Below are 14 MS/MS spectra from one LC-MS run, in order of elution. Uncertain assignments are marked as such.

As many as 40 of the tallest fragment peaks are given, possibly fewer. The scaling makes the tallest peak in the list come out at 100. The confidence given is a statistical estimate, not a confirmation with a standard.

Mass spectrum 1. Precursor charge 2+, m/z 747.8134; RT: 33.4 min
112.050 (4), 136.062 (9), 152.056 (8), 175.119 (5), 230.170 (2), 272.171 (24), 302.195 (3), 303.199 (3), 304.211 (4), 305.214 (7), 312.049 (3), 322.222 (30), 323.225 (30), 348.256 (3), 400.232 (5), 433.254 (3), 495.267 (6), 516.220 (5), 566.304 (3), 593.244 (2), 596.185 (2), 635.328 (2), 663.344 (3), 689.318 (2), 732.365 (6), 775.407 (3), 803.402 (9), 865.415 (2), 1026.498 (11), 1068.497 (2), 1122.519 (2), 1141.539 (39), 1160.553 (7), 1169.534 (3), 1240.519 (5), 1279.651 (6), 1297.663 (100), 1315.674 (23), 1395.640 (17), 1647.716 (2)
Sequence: [+304.2071]-ET[+79.9663]ESAPGS[+79.9663]PR, probability 45%; else [+304.2071]-ETES[+79.9663]APGS[+79.9663]PR, probability 45%
Localization is not certain.
Assignments for the first candidate: y1 +R (175.12) | y2 +P (272.17) | y5 +PGS[+79.9663] (593.24) | y5-H3PO4 (495.27) | y6-H3PO4 (566.30) | cleaved tag (305.21)

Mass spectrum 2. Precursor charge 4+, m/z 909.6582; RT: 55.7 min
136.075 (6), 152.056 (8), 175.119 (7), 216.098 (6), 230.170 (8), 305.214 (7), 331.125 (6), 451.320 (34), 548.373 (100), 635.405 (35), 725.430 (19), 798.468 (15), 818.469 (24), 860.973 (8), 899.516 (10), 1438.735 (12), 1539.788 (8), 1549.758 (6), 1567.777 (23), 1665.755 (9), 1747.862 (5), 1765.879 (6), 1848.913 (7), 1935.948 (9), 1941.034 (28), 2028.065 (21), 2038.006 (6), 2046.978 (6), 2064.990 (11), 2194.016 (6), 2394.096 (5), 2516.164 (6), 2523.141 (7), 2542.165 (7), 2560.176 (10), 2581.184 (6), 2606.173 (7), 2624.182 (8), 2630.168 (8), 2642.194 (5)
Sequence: [+304.2071]-IERDS[+79.9663]REHEEPTTS[+79.9663]EM[+15.9949]AEETYSPK[+304.2071], probability 50%; else [+304.2071]-IERDS[+79.9663]REHEEPTT[+79.9663]SEM[+15.9949]AEETYSPK[+304.2071], probability 25%; else [+304.2071]-IERDS[+79.9663]REHEEPT[+79.9663]TSEM[+15.9949]AEETYSPK[+304.2071], probability 10%
Localization is not certain.
Assignments for the first candidate: y1 +K[+304.2071] (451.32) | y2 +P (548.37) | y3 +S (635.41) | y4 +Y (798.47) | y5 +T (899.52) | b4 (818.47) | b10 (1665.76) | b9-H3PO4 (1438.74) | b10-H3PO4 (1567.78) | b12-H3PO4 (1765.88) | imm Y (136.08) | cleaved tag (305.21)

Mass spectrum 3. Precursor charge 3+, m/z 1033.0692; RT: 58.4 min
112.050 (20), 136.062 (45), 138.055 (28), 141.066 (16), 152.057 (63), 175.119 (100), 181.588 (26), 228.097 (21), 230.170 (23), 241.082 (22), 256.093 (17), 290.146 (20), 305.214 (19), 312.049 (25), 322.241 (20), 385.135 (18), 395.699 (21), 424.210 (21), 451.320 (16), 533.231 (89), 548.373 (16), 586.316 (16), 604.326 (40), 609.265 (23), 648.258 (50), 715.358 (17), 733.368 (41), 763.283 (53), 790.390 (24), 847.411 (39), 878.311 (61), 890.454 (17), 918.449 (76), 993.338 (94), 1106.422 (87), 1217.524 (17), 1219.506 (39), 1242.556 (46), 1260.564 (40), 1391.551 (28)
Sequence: [+304.2071]-MES[+79.9663]EAGADDSAEEGDLLDDDDNEDR, probability 80%; else [+304.2071]-MESEAGADDS[+79.9663]AEEGDLLDDDDNEDR, probability 5%
Localization is not certain.
Assignments for the first candidate: y1 +R (175.12) | y2 +D (290.15) | y4 +NE (533.23) | y5 +D (648.26) | y6 +D (763.28) | y7 +D (878.31) | y8 +D (993.34) | y9 +L (1106.42) | y10 +L (1219.51) | y12 +GD (1391.55) | cleaved tag (305.21)

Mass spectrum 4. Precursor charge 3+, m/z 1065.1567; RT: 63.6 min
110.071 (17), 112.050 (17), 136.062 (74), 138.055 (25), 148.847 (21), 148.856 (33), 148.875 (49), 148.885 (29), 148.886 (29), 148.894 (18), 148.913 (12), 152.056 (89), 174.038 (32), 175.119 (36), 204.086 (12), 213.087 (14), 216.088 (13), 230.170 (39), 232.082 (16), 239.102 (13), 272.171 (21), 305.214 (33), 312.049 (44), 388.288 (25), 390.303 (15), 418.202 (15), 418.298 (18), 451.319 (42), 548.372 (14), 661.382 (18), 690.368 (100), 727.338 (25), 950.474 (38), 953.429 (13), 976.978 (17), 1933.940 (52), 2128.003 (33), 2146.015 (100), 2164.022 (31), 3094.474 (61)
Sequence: [+304.2071]-LQDSSDPDTGSEEEVSSRLS[+79.9663]PPHSPR, probability 60%; else [+304.2071]-LQDSSDPDTGSEEEVSS[+79.9663]RLSPPHSPR, probability 5%; else [+304.2071]-LQDSSDPDTGS[+79.9663]EEEVSSRLSPPHSPR, probability 5%; else [+304.2071]-LQDSSDPDTGSEEEVS[+79.9663]SRLSPPHSPR, probability 5%; else another sequence or form, probability 25%
Localization is not certain.
Assignments for the first candidate: y1 +R (175.12) | y2 +P (272.17) | y6 (690.37) | b1 +[+304.2071]-L (418.30) | b3 +QD (661.38) | b6 +SSD (950.47) | y8-NH3 (953.43) | y18-H3PO4 (1933.94) | y20-H3PO4 (2146.02) | a1 (390.30) | imm H (110.07) | cleaved tag (305.21)

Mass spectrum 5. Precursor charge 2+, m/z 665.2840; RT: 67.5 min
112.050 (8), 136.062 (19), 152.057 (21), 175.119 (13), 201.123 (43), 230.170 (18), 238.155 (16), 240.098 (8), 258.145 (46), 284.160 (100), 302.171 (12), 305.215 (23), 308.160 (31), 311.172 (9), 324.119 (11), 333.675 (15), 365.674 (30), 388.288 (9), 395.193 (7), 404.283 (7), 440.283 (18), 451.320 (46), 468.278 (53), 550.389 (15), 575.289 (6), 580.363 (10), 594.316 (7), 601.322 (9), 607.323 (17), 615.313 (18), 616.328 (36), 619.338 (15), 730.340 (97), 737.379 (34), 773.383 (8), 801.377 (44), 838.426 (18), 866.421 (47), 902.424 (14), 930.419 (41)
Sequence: [+304.2071]-YM[+15.9949]DAETS[+79.9663]L, probability 95%
Elemental formula: C47[13C]7H86N9[15N]2O23PS
Calculated mass: 1328.5532 Da
Mass error: +0.2 ppm
Intensity explained: 45%
Bonds covered: 5 of 7
Assignments: b1 +[+304.2071]-Y (468.28) | b2 +M[+15.9949] (615.31) | b3 +D (730.34) | b4 +A (801.38) | b5 +E (930.42) | y2-H3PO4 (201.12) | y3-H3PO4 (302.17) | b4-CH4SO (737.38) | b5-CH4SO (866.42) | a1 (440.28) | a4 (773.38) | a5 (902.42) | cleaved tag (305.22)

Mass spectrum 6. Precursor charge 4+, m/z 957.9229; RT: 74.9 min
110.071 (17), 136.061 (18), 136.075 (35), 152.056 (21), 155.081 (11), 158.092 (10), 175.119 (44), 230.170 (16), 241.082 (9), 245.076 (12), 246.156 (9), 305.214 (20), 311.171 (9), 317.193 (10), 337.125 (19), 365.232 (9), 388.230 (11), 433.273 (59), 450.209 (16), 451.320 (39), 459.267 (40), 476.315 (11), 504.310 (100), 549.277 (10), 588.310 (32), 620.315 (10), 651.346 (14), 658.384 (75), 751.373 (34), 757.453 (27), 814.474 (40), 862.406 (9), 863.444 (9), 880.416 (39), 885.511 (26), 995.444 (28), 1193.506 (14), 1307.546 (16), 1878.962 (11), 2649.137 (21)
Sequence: [+304.2071]-QAPGVGAVGGAS[+79.9663]PEREEVGAGYNS[+79.9663]EDEYEAAAAR, probability 98%
Elemental formula: C148[13C]7H241N43[15N]2O64P2
Calculated mass: 3827.6638 Da
Mass error: -0.3 ppm
Intensity explained: 76%
Bonds covered: 15 of 33
Assignments: y1 +R (175.12) | y2 +A (246.16) | y3 +A (317.19) | y4 +A (388.23) | y5 +A (459.27) | y6 +E (588.31) | y7 +Y (751.37) | y8 +E (880.42) | y9 +D (995.44) | b1 +[+304.2071]-Q (433.27) | b2 +A (504.31) | b4 +PG (658.38) | b5 +V (757.45) | b6 +G (814.47) | b7 +A (885.51) | y1-NH3 (158.09) | y8-H2O (862.41) | y11-H3PO4 (1193.51) | y12-H3PO4 (1307.55) | b17-H3PO4 (1878.96) | a2 (476.32) | internal-PG (155.08) | internal-ED (245.08) | internal-PGVG (311.17) | imm Y (136.08) | cleaved tag (305.21)

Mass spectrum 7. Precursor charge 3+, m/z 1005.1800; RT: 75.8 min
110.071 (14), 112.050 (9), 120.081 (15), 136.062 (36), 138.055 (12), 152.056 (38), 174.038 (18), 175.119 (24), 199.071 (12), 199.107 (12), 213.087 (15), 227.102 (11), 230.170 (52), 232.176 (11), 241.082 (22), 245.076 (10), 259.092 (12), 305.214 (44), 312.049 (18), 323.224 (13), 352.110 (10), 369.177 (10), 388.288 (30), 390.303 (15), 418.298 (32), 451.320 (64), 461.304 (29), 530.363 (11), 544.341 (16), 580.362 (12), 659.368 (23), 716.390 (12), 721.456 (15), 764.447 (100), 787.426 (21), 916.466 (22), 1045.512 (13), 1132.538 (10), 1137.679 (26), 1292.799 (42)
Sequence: [+304.2071]-LGS[+79.9663]DGAEESM[+15.9949]ETLPK[+304.2071]PSEK[+304.2071], probability 99%
Elemental formula: C107[13C]21H213N24[15N]6O47PS
Calculated mass: 3012.5184 Da
Mass error: -0.1 ppm
Intensity explained: 42%
Bonds covered: 4 of 18
Assignments: y1 +K[+304.2071] (451.32) | y2 +E (580.36) | y4 +PS (764.45) | b1 +[+304.2071]-L (418.30) | b3-H3PO4 (544.34) | b4-H3PO4 (659.37) | b5-H3PO4 (716.39) | b6-H3PO4 (787.43) | b7-H3PO4 (916.47) | b8-H3PO4 (1045.51) | b9-H3PO4 (1132.54) | a1 (390.30) | cleaved tag (305.21)

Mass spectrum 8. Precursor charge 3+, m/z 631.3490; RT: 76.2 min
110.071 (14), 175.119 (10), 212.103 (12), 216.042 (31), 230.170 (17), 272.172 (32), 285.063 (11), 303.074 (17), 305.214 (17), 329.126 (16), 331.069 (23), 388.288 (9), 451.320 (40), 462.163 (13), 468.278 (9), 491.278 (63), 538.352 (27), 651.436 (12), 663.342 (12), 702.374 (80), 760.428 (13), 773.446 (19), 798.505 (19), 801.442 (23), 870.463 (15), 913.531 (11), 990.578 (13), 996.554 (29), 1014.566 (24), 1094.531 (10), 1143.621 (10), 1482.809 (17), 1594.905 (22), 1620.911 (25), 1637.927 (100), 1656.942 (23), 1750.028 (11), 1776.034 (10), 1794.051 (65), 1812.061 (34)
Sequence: [+304.2071]-RTS[+79.9663]IHDFLSK[+304.2071], probability 60%; else [+304.2071]-RT[+79.9663]SIHDFLSK[+304.2071], probability 40%
Localization is not certain.
Assignments for the first candidate: y1 +K[+304.2071] (451.32) | y2 +S (538.35) | y3 +L (651.44) | y4 +F (798.51) | y5 +D (913.53) | b6 (1094.53) | b6-H3PO4 (996.55) | b7-H3PO4 (1143.62) | imm H (110.07) | cleaved tag (305.21)

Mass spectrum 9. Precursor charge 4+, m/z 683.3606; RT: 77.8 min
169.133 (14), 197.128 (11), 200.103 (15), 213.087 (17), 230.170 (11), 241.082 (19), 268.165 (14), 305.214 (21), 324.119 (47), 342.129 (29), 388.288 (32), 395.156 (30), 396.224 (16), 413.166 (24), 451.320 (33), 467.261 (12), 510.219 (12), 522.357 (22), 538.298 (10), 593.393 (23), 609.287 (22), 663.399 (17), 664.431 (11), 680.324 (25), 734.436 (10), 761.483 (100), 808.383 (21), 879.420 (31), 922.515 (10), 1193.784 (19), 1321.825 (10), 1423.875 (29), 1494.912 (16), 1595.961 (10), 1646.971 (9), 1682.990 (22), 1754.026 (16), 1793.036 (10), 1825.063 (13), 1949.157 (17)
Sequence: [+42.0106]-S[+79.9663]ETAPVAQAASTATEK[+304.2071]PAAAK[+304.2071], probability 90%; else [+42.0106]-SET[+79.9663]APVAQAASTATEK[+304.2071]PAAAK[+304.2071], probability 5%
Localization is not certain.
Elemental formula: C102[13C]14H195N26[15N]4O42P
Calculated mass: 2729.4134 Da
Mass error: -0.0 ppm
Intensity explained: 77%
Bonds covered: 12 of 20
Assignments for the first candidate: y1 +K[+304.2071] (451.32) | y2 +A (522.36) | y3 +A (593.39) | y4 +A (664.43) | y5 +P (761.48) | y6 +K[+304.2071] (1193.78) | y8 +TE (1423.88) | y9 +A (1494.91) | y10 +T (1595.96) | y11 +S (1682.99) | y12 +A (1754.03) | y13 +A (1825.06) | b2-H3PO4 (241.08) | b3-H3PO4 (342.13) | b4-H3PO4 (413.17) | b5-H3PO4 (510.22) | b6-H3PO4 (609.29) | b7-H3PO4 (680.32) | b8-H3PO4 (808.38) | b9-H3PO4 (879.42) | internal-PV-CO (169.13) | internal-PV (197.13) | internal-AQ (200.10) | internal-APV (268.17) | internal-PVAQ (396.22) | internal-PVAQA (467.26) | internal-PVAQAA (538.30) | internal-TEK[+304.2071] (663.40) | internal-ATEK[+304.2071] (734.44) | cleaved tag (305.21)

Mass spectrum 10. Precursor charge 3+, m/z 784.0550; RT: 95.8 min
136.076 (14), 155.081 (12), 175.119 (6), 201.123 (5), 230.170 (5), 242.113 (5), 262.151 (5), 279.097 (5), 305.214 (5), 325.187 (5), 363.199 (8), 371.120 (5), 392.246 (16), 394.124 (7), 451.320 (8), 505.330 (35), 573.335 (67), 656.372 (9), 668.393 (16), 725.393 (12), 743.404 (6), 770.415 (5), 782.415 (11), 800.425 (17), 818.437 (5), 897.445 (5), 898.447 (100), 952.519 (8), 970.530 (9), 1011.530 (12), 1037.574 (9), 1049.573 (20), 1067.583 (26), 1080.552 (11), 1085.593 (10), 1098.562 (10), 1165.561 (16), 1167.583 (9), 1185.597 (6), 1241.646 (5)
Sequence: [+304.2071]-SIYDDISSPGLGST[+79.9663]PLTSR, probability 95%; else [+304.2071]-SIYDDISSPGLGS[+79.9663]TPLTSR, probability 5%
Localization is not certain.
Elemental formula: C92[13C]7H162N23[15N]2O38P
Calculated mass: 2349.1426 Da
Mass error: +0.3 ppm
Intensity explained: 81%
Bonds covered: 11 of 18
Assignments for the first candidate: y1 +R (175.12) | y2 +S (262.15) | y3 +T (363.20) | y5 +PL (573.34) | y11 (1165.56) | b1 +[+304.2071]-S (392.25) | b2 +I (505.33) | b3 +Y (668.39) | b5 +DD (898.45) | b6 +I (1011.53) | b7 +S (1098.56) | b8 +S (1185.60) | y6-H3PO4 (656.37) | y7-H3PO4 (743.40) | y8-H3PO4 (800.43) | y10-H3PO4 (970.53) | y11-H3PO4 (1067.58) | y13-H3PO4 (1241.65) | b7-H2O (1080.55) | b8-H2O (1167.58) | internal-PG (155.08) | internal-IS (201.12) | internal-SPG (242.11) | internal-YD (279.10) | internal-PGLG (325.19) | internal-YDD (394.12) | imm Y (136.08) | cleaved tag (305.21)

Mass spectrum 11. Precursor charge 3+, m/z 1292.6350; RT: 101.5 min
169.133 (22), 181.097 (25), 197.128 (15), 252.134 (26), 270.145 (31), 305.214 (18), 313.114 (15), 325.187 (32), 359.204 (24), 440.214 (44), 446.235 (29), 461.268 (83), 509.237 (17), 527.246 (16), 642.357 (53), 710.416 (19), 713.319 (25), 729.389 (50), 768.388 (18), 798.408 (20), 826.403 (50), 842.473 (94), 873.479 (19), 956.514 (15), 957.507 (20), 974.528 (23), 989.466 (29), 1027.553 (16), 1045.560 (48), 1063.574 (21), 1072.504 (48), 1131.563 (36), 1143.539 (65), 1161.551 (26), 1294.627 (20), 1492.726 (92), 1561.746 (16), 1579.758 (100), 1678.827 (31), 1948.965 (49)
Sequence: [+304.2071]-SS[+79.9663]PGLYTAPVQDSLQPTAVSPTYSSDISPVSPSR, probability 85%; else [+304.2071]-S[+79.9663]SPGLYTAPVQDSLQPTAVSPTYSSDISPVSPSR, probability 5%
Localization is not certain.
Elemental formula: C160[13C]7H265N40[15N]2O61P
Calculated mass: 3874.8838 Da
Mass error: -0.2 ppm
Intensity explained: 81%
Bonds covered: 15 of 33
Assignments for the first candidate: y3 +PSR (359.20) | y4 +S (446.24) | y6 +PV (642.36) | y7 +S (729.39) | y8 +I (842.47) | y9 +D (957.51) | y11 +SS (1131.56) | y12 +Y (1294.63) | y14 +PT (1492.73) | y15 +S (1579.76) | y16 +V (1678.83) | b4 (713.32) | b5 +L (826.40) | b6 +Y (989.47) | b8 +TA (1161.55) | y15-H2O (1561.75) | b2-H3PO4 (461.27) | b7-H2O (1072.50) | b8-H3PO4 (1063.57) | b8-H2O (1143.54) | a5 (798.41) | internal-PV-CO (169.13) | internal-PV (197.13) | internal-TAP-H2O (252.13) | internal-TAP (270.15) | internal-PVQ (325.19) | internal-PVQD (440.21) | internal-PVQDS (527.25) | cleaved tag (305.21)

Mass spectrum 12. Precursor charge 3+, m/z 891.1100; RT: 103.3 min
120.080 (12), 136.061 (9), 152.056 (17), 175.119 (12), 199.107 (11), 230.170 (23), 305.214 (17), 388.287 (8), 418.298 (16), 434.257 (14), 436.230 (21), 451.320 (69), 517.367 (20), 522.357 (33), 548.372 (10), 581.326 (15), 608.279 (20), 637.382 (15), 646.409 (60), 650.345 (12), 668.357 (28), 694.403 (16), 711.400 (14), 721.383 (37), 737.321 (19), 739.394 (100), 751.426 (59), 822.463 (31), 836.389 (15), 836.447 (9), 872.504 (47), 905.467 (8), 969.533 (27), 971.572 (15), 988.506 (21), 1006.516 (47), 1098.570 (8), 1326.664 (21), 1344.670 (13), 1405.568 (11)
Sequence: [+304.2071]-EFSAPST[+79.9663]PTGTLEFAGGDAK[+304.2071], probability 50%; else [+304.2071]-EFSAPS[+79.9663]TPTGTLEFAGGDAK[+304.2071], probability 40%
Localization is not certain.
Assignments for the first candidate: y1 +K[+304.2071] (451.32) | y2 +A (522.36) | y3 +D (637.38) | y4 +G (694.40) | y5 +G (751.43) | y6 +A (822.46) | y7 +F (969.53) | y8 +E (1098.57) | b1 +[+304.2071]-E (434.26) | b2 +F (581.33) | b3 +S (668.36) | b4 +A (739.39) | b5 +P (836.45) | b3-H2O (650.35) | b4-H2O (721.38) | b6-H2O (905.47) | b7-H3PO4 (1006.52) | a4 (711.40) | internal-PT (199.11) | imm F (120.08) | cleaved tag (305.21)

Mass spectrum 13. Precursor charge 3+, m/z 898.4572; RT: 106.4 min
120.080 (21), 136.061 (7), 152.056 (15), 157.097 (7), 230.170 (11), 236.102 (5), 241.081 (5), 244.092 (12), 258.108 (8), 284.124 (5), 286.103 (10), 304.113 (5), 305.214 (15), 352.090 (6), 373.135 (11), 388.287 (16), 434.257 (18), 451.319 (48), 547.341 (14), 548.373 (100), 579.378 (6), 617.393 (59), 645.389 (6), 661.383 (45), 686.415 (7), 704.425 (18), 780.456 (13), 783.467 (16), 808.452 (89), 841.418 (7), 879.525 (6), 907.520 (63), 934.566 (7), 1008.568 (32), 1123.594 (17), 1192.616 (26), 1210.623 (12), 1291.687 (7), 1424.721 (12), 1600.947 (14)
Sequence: [+304.2071]-ELNFVTDSVDQELPSS[+79.9663]PK[+304.2071], probability 95%
Elemental formula: C103[13C]14H188N23[15N]4O42P
Calculated mass: 2692.3494 Da
Mass error: +0.1 ppm
Intensity explained: 83%
Bonds covered: 11 of 17
Assignments: y1 +K[+304.2071] (451.32) | y2 +P (548.37) | b1 +[+304.2071]-E (434.26) | b2 +L (547.34) | b3 +N (661.38) | b4 +F (808.45) | b5 +V (907.52) | b6 +T (1008.57) | b7 +D (1123.59) | b8 +S (1210.62) | b10 +VD (1424.72) | y3-H3PO4 (617.39) | y4-H3PO4 (704.43) | b8-H2O (1192.62) | b9-H2O (1291.69) | a4 (780.46) | a5 (879.53) | internal-DQ (244.09) | internal-QE (258.11) | internal-TDS-H2O (286.10) | internal-TDS (304.11) | internal-PSS[+79.9663] (352.09) | internal-DQE (373.14) | imm F (120.08) | cleaved tag (305.21)

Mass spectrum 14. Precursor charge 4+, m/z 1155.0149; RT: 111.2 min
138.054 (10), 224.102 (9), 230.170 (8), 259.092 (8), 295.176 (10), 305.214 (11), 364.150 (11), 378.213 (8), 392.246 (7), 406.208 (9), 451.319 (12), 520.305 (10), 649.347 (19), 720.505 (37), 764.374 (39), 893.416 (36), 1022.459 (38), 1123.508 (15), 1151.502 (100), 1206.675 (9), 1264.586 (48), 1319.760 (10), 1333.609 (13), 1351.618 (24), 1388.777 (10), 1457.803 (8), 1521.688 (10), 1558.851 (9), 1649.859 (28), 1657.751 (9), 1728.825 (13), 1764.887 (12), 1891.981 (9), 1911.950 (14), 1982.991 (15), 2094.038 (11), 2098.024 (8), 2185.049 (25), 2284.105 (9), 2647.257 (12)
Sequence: [+304.2071]-SQEDEEEISTS[+79.9663]PGVSEFVSDAFDTC[+57.0215]S[+79.9663]LNQEDLRK[+304.2071], probability 80%; else [+304.2071]-SQEDEEEISTS[+79.9663]PGVSEFVSDAFDT[+79.9663]C[+57.0215]SLNQEDLRK[+304.2071], probability 10%
Localization is not certain.
Assignments for the first candidate: y1 +K[+304.2071] (451.32) | y3 +LR (720.51) | y7 (1206.68) | y8 +L (1319.76) | b1 +[+304.2071]-S (392.25) | b2 +Q (520.31) | b3 +E (649.35) | b4 +D (764.37) | b5 +E (893.42) | b6 +E (1022.46) | b7 +E (1151.50) | b8 +I (1264.59) | b9 +S (1351.62) | y9-H3PO4 (1388.78) | y11-H3PO4 (1649.86) | y12-H3PO4 (1764.89) | y13-H3PO4 (1911.95) | y14-H3PO4 (1982.99) | y15-H3PO4 (2098.02) | y16-H3PO4 (2185.05) | y17-H3PO4 (2284.11) | y20-H3PO4 (2647.26) | b9-H2O (1333.61) | b11-H3PO4 (1521.69) | a7 (1123.51) | internal-EE (259.09) | internal-SEF (364.15) | cleaved tag (305.21)

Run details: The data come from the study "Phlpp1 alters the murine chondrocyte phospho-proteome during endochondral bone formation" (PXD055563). The sample derives from Mus musculus. Sample conditions: material: chondrocytes; extract: phosphopeptide enriched (Fe-NTA); fraction: 06. Proteins were digested with trypsin. These spectra were measured on Orbitrap Fusion Lumos.